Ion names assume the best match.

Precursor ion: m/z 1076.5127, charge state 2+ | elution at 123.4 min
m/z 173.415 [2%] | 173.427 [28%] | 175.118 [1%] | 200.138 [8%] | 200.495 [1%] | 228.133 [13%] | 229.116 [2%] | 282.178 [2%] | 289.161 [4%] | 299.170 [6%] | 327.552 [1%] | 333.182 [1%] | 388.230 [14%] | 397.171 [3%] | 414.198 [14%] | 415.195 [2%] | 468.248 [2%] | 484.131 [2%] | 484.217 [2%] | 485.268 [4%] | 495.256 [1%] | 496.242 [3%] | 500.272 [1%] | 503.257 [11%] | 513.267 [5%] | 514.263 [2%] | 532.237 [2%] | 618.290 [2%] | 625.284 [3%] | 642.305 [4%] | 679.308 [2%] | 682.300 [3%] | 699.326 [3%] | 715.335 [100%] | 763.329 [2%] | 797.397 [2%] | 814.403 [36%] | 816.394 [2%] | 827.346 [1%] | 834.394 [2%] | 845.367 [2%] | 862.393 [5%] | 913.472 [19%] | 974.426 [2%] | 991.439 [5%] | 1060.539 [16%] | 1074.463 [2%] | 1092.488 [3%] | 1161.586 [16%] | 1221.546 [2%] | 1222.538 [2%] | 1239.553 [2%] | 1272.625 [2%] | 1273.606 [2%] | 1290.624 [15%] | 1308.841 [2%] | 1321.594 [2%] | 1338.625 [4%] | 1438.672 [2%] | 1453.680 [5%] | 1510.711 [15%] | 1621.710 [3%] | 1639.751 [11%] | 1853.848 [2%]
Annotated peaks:
ion	m/z
y1	175.118
a2	200.138
b2	228.133
int(VE)	229.116
y3	289.161
b3	299.170
y4	388.230
b4-NH3	397.171
b4	414.198
a5	485.268
b5-H2O	495.256
b5-NH3	496.242
y5	503.257
b5	513.267
y6	618.290
b6-NH3	625.284
b6	642.305
b7-NH3	682.300
b7	699.326
y7	715.335
y8	814.403
a8	834.394
b8-NH3	845.367
b8	862.393
y9	913.472
b9	991.439
y10	1060.539
b10-H2O	1074.463
b10	1092.488
y11	1161.586
b11-H2O	1221.546
b11-NH3	1222.538
b11	1239.553
y12-H2O	1272.625
y12-NH3	1273.606
y12	1290.624
b12-NH3	1321.594
b12	1338.625
y13	1453.680
y14	1510.711
y15	1639.751
y17	1853.848
Best match: NLADVEGYETFVVPDDVGGR 99%
Mods: none
Precursor mass error: -0.5 ppm
Matched intensity: 85%
Backbone bonds with an ion: 17 of 19
Protein: Glucose-6-phosphate isomerase (pgi, A0ABV2FXC2)
Location: 189-208
Observed mass: 2151.011 Da

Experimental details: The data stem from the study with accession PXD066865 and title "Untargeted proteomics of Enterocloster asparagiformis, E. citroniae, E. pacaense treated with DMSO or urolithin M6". Experimental condition: material: cell lysate; treatment: vehicle (DMSO); time: 4 h. The proteins were cleaved with trypsin. For these measurements the instrument was Orbitrap Fusion.